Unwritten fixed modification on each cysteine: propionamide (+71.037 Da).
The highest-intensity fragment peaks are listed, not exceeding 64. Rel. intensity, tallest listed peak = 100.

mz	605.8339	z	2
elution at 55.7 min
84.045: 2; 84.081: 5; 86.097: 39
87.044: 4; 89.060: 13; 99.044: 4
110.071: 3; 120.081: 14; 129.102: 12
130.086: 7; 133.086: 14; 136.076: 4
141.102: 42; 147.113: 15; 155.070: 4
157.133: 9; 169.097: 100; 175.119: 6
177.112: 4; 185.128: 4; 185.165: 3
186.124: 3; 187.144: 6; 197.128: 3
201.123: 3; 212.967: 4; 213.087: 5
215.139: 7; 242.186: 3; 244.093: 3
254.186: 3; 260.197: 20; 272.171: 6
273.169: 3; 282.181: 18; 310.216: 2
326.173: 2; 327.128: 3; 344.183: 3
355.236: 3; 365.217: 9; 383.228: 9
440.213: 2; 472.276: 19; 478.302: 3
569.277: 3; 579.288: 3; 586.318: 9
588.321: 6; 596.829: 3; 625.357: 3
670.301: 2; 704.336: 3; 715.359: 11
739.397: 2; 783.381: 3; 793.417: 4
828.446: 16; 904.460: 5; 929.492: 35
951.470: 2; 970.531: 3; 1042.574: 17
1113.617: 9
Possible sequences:
1) PAITLENPDIK | 99%
Chemical formula: C54H91N13O18
Calculated mass: 1209.6605 Da
Intensity explained: 79%
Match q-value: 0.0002
Protein match: NADH-cytochrome b5 reductase 3 (CYB5R3, P07514)
Neutral mass: 1209.653 Da
Peptide ends: one end was not made by the enzyme
Ions assigned: 84.045 [immonium E-H2O], 84.081 [immonium K-NH3], 86.097 [immonium L/I], 129.102 [y(1)-H2O], 130.086 [y(1)-NH3], 141.102 [a(2)], 147.113 [y(1)], 157.133 [int AI-CO], 169.097 [b(2)], 185.128 [int AI], 187.144 [int IT-CO], 197.128 [int IT-H2O], 213.087 [int PD], 215.139 [int IT], 242.186 [y(2)-H2O], 244.093 [int EN], 254.186 [a(3)], 260.197 [y(2)], 282.181 [b(3)], 326.173 [int PDI], 327.128 [int NPD], 344.183 [int TLE], 355.236 [a(4)], 365.217 [b(4)-H2O], 383.228 [b(4)], 440.213 [int NPDI], 472.276 [y(4)], 478.302 [b(5)-H2O], 586.318 [y(5)], 596.829 [parent-H2O++], 625.357 [b(6)], 715.359 [y(6)], 739.397 [b(7)], 828.446 [y(7)], 929.492 [y(8)], 951.470 [b(9)], 1042.574 [y(9)], 1113.617 [y(10)]

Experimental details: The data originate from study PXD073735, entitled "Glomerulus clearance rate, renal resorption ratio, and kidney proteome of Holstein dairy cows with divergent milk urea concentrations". The sample comes from Bos taurus. The proteins underwent trypsin digestion. Mass spectrometer used: Q Exactive HF.